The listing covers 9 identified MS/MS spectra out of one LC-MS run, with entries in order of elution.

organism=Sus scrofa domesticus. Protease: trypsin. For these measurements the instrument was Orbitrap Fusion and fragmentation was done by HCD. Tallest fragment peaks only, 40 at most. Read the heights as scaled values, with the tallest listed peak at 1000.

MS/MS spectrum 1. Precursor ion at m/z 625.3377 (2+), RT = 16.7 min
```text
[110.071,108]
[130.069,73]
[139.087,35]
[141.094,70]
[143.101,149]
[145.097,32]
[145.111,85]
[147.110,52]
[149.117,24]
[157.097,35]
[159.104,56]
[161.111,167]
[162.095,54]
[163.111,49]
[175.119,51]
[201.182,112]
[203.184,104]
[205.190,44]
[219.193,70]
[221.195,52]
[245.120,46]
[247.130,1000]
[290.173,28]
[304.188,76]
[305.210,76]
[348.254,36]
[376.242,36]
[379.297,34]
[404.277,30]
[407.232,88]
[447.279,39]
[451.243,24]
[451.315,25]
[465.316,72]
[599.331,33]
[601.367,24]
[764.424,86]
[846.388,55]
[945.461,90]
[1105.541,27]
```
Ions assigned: y1 = 175.119 | y5 = 599.331 | y7 = 846.388 | b1 = 404.277 | intact tag = 305.210
Rank 1: [iTRAQ8plex]-VC[Carbamidomethyl]SPAQQR
Chance of being right: 90%
Bond coverage: 3 of 7; Residues the ladder does not order: C2-S3, P4-Q7

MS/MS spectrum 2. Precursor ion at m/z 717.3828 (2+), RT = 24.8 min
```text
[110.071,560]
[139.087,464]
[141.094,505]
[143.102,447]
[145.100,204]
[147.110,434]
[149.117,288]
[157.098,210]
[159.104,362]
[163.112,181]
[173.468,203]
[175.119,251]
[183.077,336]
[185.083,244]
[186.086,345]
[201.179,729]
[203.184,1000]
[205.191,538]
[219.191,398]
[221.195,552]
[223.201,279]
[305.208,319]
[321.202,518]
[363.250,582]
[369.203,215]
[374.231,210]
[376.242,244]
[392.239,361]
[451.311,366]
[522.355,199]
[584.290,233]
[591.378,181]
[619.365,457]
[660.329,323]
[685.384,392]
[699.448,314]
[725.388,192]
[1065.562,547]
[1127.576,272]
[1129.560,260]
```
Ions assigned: y1 = 451.311 | y3 = 725.388 | b1 = 392.239
Rank 1: [iTRAQ8plex]-SM[Oxidation]AVNC[Carbamidomethyl]K[iTRAQ8plex]
Chance of being right: 85%
Bond coverage: 3 of 6; Residues the ladder does not order: M2-V4, N5-C6

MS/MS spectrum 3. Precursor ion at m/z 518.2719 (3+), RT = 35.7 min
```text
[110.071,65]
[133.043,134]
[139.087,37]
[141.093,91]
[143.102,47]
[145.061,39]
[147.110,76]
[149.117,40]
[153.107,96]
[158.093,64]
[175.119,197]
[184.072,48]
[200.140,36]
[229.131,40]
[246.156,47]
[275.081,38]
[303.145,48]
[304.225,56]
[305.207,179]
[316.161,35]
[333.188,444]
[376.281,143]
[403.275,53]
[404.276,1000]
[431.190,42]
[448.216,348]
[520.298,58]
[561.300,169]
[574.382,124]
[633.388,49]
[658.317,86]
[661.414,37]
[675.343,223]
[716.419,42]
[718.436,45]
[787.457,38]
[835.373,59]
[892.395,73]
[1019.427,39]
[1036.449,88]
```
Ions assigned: y1 = 175.119 | y2 = 246.156 | y3 = 333.188 | y4 = 448.216 | y5 = 561.300 | y6 = 675.343 | y7 = 835.373 | y8 = 892.395 | y10 = 1036.449 | b3 = 574.382 | b4 = 661.414 | b5 = 718.436 | y1-NH3 = 158.093 | y2-NH3 = 229.131 | y3-NH3 = 316.161 | y4-NH3 = 431.190 | y6-NH3 = 658.317 | y10-NH3 = 1019.427 | int(GS) = 145.061 | int(C[Carbamidomethyl]N) = 275.081 | immonium C(cam) = 133.043
Rank 1: [iTRAQ8plex]-VIGSGC[Carbamidomethyl]NLDSAR
Chance of being right: 99%
Bond coverage: 10 of 11; Residues the ladder does not order: V1-I2

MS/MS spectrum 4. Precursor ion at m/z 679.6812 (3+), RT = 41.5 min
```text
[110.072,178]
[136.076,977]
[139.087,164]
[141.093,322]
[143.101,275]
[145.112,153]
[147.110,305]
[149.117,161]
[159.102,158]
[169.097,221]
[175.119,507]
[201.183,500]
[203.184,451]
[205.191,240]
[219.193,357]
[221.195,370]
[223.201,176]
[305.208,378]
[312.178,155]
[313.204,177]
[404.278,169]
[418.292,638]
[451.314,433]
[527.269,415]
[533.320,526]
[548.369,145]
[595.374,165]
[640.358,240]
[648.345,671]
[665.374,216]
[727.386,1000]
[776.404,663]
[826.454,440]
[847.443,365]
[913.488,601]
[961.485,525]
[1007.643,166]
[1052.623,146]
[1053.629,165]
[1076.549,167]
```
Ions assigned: y1 = 175.119 | y2 = 312.178 | y4 = 527.269 | y5 = 640.358 | y6 = 727.386 | y7 = 826.454 | y8 = 913.488 | y9 = 1076.549 | b1 = 418.292 | b2 = 533.320 | b3 = 648.345 | b4 = 776.404 | b5 = 847.443 | b6 = 961.485 | immonium H = 110.072 | immonium Y = 136.076
Rank 1: [iTRAQ8plex]-LDDQANYSVSLTNHR
Chance of being right: 99%
Bond coverage: 13 of 14; Residues the ladder does not order: T12-N13

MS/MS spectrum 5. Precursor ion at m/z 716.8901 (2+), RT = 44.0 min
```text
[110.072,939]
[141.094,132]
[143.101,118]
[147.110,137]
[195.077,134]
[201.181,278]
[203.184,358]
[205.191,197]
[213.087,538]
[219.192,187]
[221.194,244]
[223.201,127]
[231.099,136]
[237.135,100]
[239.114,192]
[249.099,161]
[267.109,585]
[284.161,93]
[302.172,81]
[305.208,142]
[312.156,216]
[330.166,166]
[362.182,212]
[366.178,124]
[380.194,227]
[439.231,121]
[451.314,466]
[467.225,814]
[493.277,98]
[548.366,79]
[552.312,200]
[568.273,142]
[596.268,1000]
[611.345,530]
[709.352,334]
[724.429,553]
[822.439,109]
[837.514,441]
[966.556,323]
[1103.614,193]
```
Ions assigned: y1 = 451.314 | y2 = 611.345 | y3 = 724.429 | y4 = 837.514 | y5 = 966.556 | y6 = 1103.614 | y6++ = 552.312 | b2 = 231.099 | b3 = 330.166 | b4 = 467.225 | b5 = 596.268 | b6 = 709.352 | b7 = 822.439 | b2-H2O = 213.087 | b3-H2O = 312.156 | a3 = 302.172 | a4 = 439.231 | a5 = 568.273 | int(VH) = 237.135 | int(HE-CO) = 239.114 | int(HE-H2O) = 249.099 | int(HE) = 267.109 | int(HEI-H2O) = 362.182 | int(VHE) = 366.178 | int(HEI) = 380.194 | int(HEIL) = 493.277 | immonium H = 110.072
Rank 1: [Acetyl]-STVHEILC[Carbamidomethyl]K[iTRAQ8plex]
Chance of being right: 99%
Bond coverage: 7 of 8; Residues the ladder does not order: S1-T2

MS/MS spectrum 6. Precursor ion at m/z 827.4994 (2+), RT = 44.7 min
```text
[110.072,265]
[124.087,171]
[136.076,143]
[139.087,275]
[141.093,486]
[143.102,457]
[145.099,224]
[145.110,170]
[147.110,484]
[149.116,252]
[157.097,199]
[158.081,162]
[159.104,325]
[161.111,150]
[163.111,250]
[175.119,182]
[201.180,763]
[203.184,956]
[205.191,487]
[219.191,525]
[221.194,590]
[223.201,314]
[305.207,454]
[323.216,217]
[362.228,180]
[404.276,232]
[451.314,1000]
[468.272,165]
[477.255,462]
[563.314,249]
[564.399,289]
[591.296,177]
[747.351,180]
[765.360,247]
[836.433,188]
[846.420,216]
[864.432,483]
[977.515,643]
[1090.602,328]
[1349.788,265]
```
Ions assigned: y1 = 451.314 | y2 = 564.399 | b1 = 362.228 | b2 = 477.255 | b3 = 591.296 | b5 = 765.360 | b6 = 864.432 | b7 = 977.515 | b8 = 1090.602 | b5-H2O = 747.351 | b6-H2O = 846.420 | a3 = 563.314 | a6 = 836.433
Rank 1: [iTRAQ8plex]-GDNSSVLIIK[iTRAQ8plex]
Chance of being right: 99%
Bond coverage: 8 of 9; Residues the ladder does not order: none

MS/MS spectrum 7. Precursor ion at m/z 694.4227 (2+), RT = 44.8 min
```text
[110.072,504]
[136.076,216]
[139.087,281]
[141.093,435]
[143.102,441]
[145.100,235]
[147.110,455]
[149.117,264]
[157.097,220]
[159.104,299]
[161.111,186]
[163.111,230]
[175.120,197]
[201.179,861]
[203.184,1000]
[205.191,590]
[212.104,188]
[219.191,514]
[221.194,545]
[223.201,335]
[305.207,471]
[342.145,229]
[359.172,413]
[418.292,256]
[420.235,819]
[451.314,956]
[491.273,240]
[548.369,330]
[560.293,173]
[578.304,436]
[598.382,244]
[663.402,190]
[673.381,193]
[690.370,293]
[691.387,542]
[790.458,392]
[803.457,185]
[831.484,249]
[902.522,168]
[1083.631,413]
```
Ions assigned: y1 = 451.314 | y2 = 598.382 | b1 = 420.235 | b2 = 491.273 | b3 = 578.304 | b4 = 691.387 | b5 = 790.458 | b3-H2O = 560.293 | b4-H2O = 673.381 | intact tag = 305.207
Rank 1: [iTRAQ8plex]-DASLVFK[iTRAQ8plex]
Chance of being right: 99%
Bond coverage: 6 of 6; Residues the ladder does not order: none

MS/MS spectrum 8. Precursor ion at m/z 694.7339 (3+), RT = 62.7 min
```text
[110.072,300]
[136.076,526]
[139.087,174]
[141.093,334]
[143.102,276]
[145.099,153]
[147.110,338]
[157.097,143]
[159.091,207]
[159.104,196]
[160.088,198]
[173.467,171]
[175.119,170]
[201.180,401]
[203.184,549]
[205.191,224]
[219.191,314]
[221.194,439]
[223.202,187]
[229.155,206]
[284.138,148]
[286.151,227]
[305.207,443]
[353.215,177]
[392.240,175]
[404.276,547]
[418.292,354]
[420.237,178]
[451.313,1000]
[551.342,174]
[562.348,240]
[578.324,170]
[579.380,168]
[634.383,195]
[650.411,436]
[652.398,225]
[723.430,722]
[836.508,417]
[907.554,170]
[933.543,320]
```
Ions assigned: y1 = 451.313 | y2 = 579.380 | y3 = 650.411 | y5 = 933.543 | b1 = 404.276 | b2 = 551.342 | b3 = 652.398 | b4 = 723.430 | b5 = 836.508 | b6 = 907.554 | y2-NH3 = 562.348 | b3-H2O = 634.383 | int(PW) = 284.138 | immonium W = 159.091
Rank 1: [iTRAQ8plex]-VFTAIANQPWAQK[iTRAQ8plex]
Chance of being right: 99%
Bond coverage: 10 of 12; Residues the ladder does not order: N7-Q8, P9-W10

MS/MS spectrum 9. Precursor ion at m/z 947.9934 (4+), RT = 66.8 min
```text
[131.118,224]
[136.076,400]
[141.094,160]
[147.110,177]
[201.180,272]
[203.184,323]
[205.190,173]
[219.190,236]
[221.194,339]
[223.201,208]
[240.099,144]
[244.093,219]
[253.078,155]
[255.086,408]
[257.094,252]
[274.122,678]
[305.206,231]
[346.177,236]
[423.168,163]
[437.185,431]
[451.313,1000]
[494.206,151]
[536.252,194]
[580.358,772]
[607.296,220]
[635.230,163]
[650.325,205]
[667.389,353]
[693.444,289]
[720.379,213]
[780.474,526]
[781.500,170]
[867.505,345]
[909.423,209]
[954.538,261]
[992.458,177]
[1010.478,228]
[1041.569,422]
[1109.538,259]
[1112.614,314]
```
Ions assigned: y1 = 451.313 | y2 = 580.358 | y3 = 667.389 | y4 = 780.474 | b3 = 650.325 | b5 = 909.423 | b6 = 1010.478 | b7 = 1109.538 | b6-H2O = 992.458
Rank 1: [iTRAQ8plex]-SEEMQTVQQEQLLQETQALQQSFLSEK[iTRAQ8plex]
Chance of being right: 90%
Bond coverage: 8 of 26; Residues the ladder does not order: S1-E3, M4-Q5, Q8-F23